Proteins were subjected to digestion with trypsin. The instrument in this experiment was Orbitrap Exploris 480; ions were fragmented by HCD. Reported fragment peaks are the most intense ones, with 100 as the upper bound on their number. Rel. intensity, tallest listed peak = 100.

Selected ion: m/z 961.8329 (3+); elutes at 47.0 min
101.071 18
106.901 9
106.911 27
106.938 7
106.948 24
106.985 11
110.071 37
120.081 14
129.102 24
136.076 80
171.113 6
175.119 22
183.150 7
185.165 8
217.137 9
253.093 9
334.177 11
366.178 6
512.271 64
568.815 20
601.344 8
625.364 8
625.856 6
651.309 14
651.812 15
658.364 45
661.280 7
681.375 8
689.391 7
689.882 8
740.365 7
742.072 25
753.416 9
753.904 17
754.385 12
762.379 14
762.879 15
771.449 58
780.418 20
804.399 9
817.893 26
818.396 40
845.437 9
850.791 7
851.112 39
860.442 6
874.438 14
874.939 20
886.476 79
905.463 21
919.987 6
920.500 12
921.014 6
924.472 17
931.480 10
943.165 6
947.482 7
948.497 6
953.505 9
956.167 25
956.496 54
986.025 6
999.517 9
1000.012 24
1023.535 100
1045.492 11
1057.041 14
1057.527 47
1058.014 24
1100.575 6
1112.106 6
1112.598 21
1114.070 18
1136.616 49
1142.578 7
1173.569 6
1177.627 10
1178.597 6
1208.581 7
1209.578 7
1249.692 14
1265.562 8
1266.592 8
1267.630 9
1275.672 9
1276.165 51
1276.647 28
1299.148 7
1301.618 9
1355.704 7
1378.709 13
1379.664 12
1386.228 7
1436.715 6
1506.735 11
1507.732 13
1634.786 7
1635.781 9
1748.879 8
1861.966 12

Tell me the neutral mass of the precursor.
Subtract 1.00728 from the m/z and multiply the result by 3: 2882.477 Da.

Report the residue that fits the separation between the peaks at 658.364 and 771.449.
Between the peaks lies a gap of 113.085, matching leucine or isoleucine (L/I), for which the residue mass is 113.084.

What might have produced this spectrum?
1. LGYPDDLRDYGIGAQILHDLGANQLR - confident, 99%

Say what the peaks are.
101.071 imm(Q)
110.071 imm(H)
136.076 imm(Y)
171.113 b2
175.119 y1
253.093 int HD
334.177 b3
366.178 int LHD
512.271 y9++
568.815 y10++
601.344 y5
625.364 y11++
658.364 y6
661.280 b6
689.391 y12++
753.416 y14++
771.449 y7
817.893 b15++
818.396 b15++ iso1
874.438 b16++
874.939 b16++ iso1
886.476 y8
919.987 y17++
956.167 prec-NH3+++
956.496 prec-NH3+++ iso1
999.517 b18++
1023.535 y9
1045.492 b9
1057.041 b19++
1112.106 y20++
1136.616 y10
1208.581 b10
1209.578 b10 iso1
1249.692 y11
1265.562 b11
1275.672 y23++
1506.735 b14
1507.732 b14 iso1
1634.786 b15
1635.781 b15 iso1

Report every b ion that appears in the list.
b2, b3, b6, b9, b10, b11, b14, b15, b16, b18 and b19.

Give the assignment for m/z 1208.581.
The ion at m/z 1208.581 is b10, corresponding to the first 10 residues (LGYPDDLRDY), charge 1+.

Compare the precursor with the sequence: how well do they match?
Referenced to the computed m/z of 961.8298, the error is +3.2 ppm.